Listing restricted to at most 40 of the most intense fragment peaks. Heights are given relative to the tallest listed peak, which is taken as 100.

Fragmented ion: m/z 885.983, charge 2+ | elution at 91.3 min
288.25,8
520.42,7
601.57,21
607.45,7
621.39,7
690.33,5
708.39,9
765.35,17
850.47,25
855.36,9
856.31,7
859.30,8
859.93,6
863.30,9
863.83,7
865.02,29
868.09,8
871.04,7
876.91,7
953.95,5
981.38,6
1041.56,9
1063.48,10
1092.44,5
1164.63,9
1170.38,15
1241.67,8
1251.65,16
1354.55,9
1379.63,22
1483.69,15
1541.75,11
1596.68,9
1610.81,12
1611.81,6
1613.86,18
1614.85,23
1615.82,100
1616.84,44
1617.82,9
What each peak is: 288.25 y2; 601.57 y5; 1063.48 y9; 1164.63 y10; 1251.65 y11; 1379.63 y13; 520.42 b3; 607.45 b4; 708.39 b5; 765.35 b6; 1041.56 b8; 1170.38 b9; 1241.67 b10; 1354.55 b11; 1483.69 b12; 1596.68 b13; 850.47 a7; 876.91 precursor-H2O(2+)
Peptide call: [TMTpro]-SGASTGIYEALELR
Certainty: 99%
PTMs: a TMTpro tag on the N-terminus; Elemental formula: C71[13C]7H128N18[15N]2O26; Calculated mass: 1769.9484 Da; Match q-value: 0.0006; Residues whose order the peaks leave open: G2-A3, I7-Y8

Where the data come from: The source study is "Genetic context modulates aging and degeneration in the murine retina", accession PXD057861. The analysed material came from Mus musculus. Sample conditions: material: retina; mixed conditions: nine mouse strains at 4, 12 and 18 months, both sexes, plus pooled carrier channel. The sample was digested using trypsin. Acquired on Orbitrap Eclipse with CID. MS2 resolution: low (0.5 m/z tolerance).